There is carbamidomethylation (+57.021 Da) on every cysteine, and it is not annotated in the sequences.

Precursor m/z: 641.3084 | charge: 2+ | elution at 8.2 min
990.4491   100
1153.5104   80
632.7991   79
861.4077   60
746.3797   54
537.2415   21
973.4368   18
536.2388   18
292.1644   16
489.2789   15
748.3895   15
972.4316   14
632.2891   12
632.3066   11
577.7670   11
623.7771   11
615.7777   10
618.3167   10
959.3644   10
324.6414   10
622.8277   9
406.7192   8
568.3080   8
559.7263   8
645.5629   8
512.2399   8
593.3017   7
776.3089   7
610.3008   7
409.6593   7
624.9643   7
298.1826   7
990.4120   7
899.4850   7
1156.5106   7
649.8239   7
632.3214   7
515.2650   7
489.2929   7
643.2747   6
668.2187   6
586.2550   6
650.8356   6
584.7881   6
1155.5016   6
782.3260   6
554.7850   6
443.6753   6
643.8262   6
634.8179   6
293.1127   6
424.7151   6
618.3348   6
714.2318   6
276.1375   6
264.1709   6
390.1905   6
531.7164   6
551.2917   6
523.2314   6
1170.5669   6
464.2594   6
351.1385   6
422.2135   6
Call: KYEDQENSIR
P(correct): 99%
Chemical formula: C53H84N16O21
Precursor mass error: +2.0 ppm
Share of listed intensity explained: 55%
Cleavages seen: 6 of 9
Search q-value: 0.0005
Observed mass: 1280.602 Da
Order not fixed by the main ion series: N7-R10
Interpreted peaks: 489.2789 -> y4 | 618.3167 -> y5 | 746.3797 -> y6 | 861.4077 -> y7 | 990.4491 -> y8 | 1153.5104 -> y9 | 292.1644 -> b2 | 536.2388 -> b4 | 972.4316 -> y8-18 | 776.3089 -> b6-17 | 264.1709 -> a2 | 632.3066 -> parent-18^2 | 632.7991 -> parent-17^2 | 293.1127 -> internal YE

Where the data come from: The sample derives from Adineta vaga. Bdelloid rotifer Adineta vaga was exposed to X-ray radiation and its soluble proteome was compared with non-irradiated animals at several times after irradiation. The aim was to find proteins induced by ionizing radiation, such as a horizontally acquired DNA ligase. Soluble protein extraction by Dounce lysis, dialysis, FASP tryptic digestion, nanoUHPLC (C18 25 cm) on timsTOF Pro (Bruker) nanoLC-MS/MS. The protease used was trypsin. Analysis was carried out on timsTOF Pro.